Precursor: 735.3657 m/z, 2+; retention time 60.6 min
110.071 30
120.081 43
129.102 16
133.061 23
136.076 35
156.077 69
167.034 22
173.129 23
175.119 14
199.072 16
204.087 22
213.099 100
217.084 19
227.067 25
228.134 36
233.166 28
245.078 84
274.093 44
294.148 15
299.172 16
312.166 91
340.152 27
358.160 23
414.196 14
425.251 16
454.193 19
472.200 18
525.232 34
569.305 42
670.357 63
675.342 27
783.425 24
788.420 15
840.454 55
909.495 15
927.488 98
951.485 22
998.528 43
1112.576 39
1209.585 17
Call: EDLNASGLTGSIVGH
Assignment confidence: confident, 99%
Modified residues: none
Elemental formula: C61H100N18O24
Precursor error: +0.7 ppm
Matched intensity: 72%
Backbone bonds with an ion: 12 of 14
From protein: Probable D-lactate dehydrogenase, mitochondrial (LDHD, Q86WU2)
Protein positions: 407-421
Species: Homo sapiens
Observed mass: 1468.717 Da
Peaks accounted for: imm. H 110.07, y1 156.08, y2 213.10, a2 217.08, b2-H2O 227.07, internal-LN 228.13, b2 245.08, internal-LNA 299.17, y3 312.17, b3-H2O 340.15, b3 358.16, internal-DLNA 414.20, y4 425.25, b4-H2O 454.19, b4 472.20, b5-H2O 525.23, y6 569.31, y7 670.36, y8 783.43, y9 840.45, y10-H2O 909.50, y10 927.49, y11 998.53, y12 1112.58

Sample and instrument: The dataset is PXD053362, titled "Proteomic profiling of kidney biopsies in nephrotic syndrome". The sample under study is from Homo sapiens. The sample: material: laser-microdissected kidney biopsy tissue (FFPE); clinical group: idiopathic nephrotic syndrome. Enzyme: trypsin. Fragmentation by HCD; spectra measured on Orbitrap Exploris 480.